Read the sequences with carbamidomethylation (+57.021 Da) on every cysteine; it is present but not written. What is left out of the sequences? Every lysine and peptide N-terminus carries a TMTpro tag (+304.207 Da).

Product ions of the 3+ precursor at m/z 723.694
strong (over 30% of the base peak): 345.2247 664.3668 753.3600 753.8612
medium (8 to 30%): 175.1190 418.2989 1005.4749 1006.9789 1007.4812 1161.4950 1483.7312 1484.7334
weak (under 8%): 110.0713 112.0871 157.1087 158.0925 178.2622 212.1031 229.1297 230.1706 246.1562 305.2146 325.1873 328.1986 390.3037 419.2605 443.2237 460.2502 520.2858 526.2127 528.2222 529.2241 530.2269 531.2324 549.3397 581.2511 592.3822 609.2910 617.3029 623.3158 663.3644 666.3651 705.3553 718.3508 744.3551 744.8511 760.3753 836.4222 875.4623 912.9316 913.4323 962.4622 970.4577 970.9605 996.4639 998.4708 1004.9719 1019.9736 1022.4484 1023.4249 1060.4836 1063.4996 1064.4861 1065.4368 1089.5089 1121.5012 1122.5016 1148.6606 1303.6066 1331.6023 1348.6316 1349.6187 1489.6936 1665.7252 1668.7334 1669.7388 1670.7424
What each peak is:
110.0713  imm(H)
112.0871  imm(R-NH3)
157.1087  y1-H2O
158.0925  y1-NH3
175.1190  y1
212.1031  internal-PN
229.1297  y2-NH3
246.1562  y2
305.2146  tag ion
325.1873  internal-PNI
328.1986  y3-NH3
345.2247  y3
390.3037  a1
418.2989  b1
443.2237  y4-NH3
460.2502  y4
549.3397  b2
623.3158  y5
664.3668  b3
744.3551  y13-H2O(2+)
744.8511  y13-NH3(2+)
753.3600  y13(2+)
753.8612  y13(2+) iso1
760.3753  y6
875.4623  b5
912.9316  b13(2+)
913.4323  b13(2+) iso1
962.4622  b14(2+)
1065.4368  y9-NH3
Proposed sequence: IMDPNIVGNEHYDVAR with a sodium ion in place of a proton (+21.982 Da) (unlocalised)
ID confidence: high, 90%

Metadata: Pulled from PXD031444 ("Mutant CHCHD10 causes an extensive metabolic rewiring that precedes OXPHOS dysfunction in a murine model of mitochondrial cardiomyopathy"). This sample is of Mus musculus origin. The sample: material: heart. Proteins were digested with trypsin. Instrument and fragmentation method: Orbitrap Fusion Lumos, HCD.